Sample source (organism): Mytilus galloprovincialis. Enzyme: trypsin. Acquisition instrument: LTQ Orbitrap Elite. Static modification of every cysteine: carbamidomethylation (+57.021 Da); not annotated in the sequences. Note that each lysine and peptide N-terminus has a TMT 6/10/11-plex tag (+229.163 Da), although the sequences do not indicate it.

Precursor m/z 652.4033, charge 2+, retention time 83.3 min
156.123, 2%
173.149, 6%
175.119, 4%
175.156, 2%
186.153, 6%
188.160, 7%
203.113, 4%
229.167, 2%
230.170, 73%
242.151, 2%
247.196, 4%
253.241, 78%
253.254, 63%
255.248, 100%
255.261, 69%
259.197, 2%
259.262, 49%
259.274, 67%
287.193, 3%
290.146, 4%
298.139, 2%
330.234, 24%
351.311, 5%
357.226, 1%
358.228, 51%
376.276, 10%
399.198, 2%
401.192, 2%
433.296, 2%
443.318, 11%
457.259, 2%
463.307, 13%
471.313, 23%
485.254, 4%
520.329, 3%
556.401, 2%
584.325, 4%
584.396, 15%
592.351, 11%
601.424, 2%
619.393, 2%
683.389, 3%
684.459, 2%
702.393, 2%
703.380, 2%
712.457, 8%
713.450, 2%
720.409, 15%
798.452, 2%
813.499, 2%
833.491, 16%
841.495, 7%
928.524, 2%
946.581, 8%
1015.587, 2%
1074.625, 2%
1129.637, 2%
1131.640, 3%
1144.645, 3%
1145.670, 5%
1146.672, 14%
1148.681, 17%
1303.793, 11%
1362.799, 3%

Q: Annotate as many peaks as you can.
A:
376.276  y1
463.307  y2
592.351  y3
720.409  y4
833.491  y5
946.581  y6
358.228  b1
471.313  b2
584.396  b3
712.457  b4
841.495  b5
928.524  b6
702.393  y4-18
703.380  y4-17
330.234  a1
443.318  a2
556.401  a3
684.459  a4
813.499  a5
1303.793  prec
230.170  tag ion

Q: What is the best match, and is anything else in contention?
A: QILQESK
ID confidence: 0.99

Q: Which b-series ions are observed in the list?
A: b1, b2, b3, b4, b5 and b6.

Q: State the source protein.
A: Complex 1 LYR protein domain-containing protein (MGAL_10B047928, A0A8B6D3H9), residues 13 to 19.

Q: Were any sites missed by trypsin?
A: No missed sites.

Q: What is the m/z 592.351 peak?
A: The ion y3 gives the peak at m/z 592.351; it corresponds to the last 3 residues (ESK), charge 1+.